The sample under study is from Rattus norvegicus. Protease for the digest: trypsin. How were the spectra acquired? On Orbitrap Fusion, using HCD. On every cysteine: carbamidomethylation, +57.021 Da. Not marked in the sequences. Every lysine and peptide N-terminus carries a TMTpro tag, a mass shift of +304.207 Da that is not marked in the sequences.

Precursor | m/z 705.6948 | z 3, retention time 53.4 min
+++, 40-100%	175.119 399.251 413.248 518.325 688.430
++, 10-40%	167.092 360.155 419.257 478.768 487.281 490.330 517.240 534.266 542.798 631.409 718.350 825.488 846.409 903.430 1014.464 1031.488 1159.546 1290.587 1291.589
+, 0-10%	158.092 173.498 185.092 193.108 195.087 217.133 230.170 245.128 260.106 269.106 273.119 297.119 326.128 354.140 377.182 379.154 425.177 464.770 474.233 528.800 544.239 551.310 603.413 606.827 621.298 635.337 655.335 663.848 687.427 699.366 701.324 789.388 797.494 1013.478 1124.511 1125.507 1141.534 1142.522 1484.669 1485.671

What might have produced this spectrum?
NVLGHMQQGGAPSPFDR
Estimated confidence: 99%
Not ruled out: none

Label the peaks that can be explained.
y_1 +R 175.119; y_4 +PFD 534.266; y_5 +S 621.298; y_6 +P 718.350; y_7 +A 789.388; y_8 +G 846.409; y_9 +G 903.430; y_10 +Q 1031.488; y_11 +Q 1159.546; y_12 +M 1290.587; y_14 +GH 1484.669; b_1 +N 419.257; b_2 +V 518.325; b_3 +L 631.409; b_4 +G 688.430; b_5 +H 825.488; b_5²⁺ 413.248; b_6²⁺ +M 478.768; b_7²⁺ +Q 542.798; b_8²⁺ +Q 606.827; b_9²⁺ +G 635.337; b_10²⁺ +G 663.848; b_11²⁺ +A 699.366; y_1-NH3 158.092; y_2-NH3 273.119; y_4-NH3 517.240; y_6-NH3 701.324; y_10-H2O 1013.478; y_10-NH3 1014.464; y_11-H2O 1141.534; y_11-NH3 1142.522; b_10-NH3²⁺ 655.335; a_2 490.330; a_3 603.413; a_5 797.494; internal-GH-CO 167.092; internal-PS 185.092; internal-GH 195.087; internal-PF-CO 217.133; internal-PF 245.128; internal-MQ 260.106; internal-HM 269.106; internal-GHM 326.128; internal-PFD 360.155; internal-PSPFD 544.239; y_12 13C 1291.589; y_14 13C 1485.671

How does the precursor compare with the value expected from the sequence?
The m/z should be 705.6957 in theory, so the error is -1.2 ppm.

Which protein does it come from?
ATP-dependent 6-phosphofructokinase, platelet type (Pfkp, P47860), residues 667 to 683.

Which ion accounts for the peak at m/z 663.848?
m/z 663.848 is due to b_10²⁺, that is, the first 10 residues (NVLGHMQQGG), charge 2+.